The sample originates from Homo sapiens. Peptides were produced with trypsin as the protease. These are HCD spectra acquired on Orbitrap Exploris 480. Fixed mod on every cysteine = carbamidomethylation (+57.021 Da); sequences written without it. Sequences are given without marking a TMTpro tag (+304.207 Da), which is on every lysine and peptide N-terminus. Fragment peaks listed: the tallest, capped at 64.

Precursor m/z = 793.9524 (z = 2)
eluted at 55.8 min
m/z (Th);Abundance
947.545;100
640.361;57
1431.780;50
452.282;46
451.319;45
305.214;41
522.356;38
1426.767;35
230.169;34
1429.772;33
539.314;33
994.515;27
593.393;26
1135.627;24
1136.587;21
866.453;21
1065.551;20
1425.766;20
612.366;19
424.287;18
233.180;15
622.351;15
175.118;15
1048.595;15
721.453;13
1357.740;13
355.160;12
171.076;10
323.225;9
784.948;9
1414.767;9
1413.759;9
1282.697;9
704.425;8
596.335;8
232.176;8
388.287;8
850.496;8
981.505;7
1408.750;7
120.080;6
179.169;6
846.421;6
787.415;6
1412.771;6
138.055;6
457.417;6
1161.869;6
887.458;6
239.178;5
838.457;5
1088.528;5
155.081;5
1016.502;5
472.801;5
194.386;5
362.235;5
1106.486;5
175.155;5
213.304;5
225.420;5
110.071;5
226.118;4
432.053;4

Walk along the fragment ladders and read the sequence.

The 2+ precursor ion, m/z 793.9524, has neutral mass 1585.890 Da.

y ions, from the C-terminus, starting at water plus a proton (19.018):
y1 451.319: +432.301 = K(+304.21)
y2 522.356: +71.037 = A
y3 593.393: +71.037 = A
y4 721.453: +128.060 = Q
y5 850.496: +129.043 = E
y6 947.545: +97.049 = P
y7 1048.595: +101.050 = T
y8 1135.627: +87.032 = S
Final y -> MH+: 451.27 = F with the terminal +304.21

b series, read from the N-terminus, beginning at a proton (1.007):
b1 452.282: +451.275 = F with the terminal +304.21
b2 539.314: +87.032 = S
b3 640.361: +101.047 = T
b5 866.453: +226.092 = tentatively E + P, order unknown
b6 994.515: +128.062 = Q
b7 1065.551: +71.036 = A
b8 1136.587: +71.036 = A
From: last b ion; to: whole peptide (MH+ - H2O); difference: 432.30 = K(+304.21)

The matched peptide is FSTPEQAAK, calculated mass 1585.896 Da.

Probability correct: 99%
Assigned peaks: 451.319 y1, 522.356 y2, 593.393 y3, 721.453 y4, 850.496 y5, 947.545 y6, 1048.595 y7, 1135.627 y8, 452.282 b1, 539.314 b2, 640.361 b3, 866.453 b5, 994.515 b6, 1065.551 b7, 1136.587 b8, 704.425 y4-NH3, 622.351 b3-H2O, 424.287 a1, 612.366 a3, 838.457 a5, 784.948 precursor-H2O++, 355.160 PEQ internal, 120.080 imm(F), 305.214 intact tag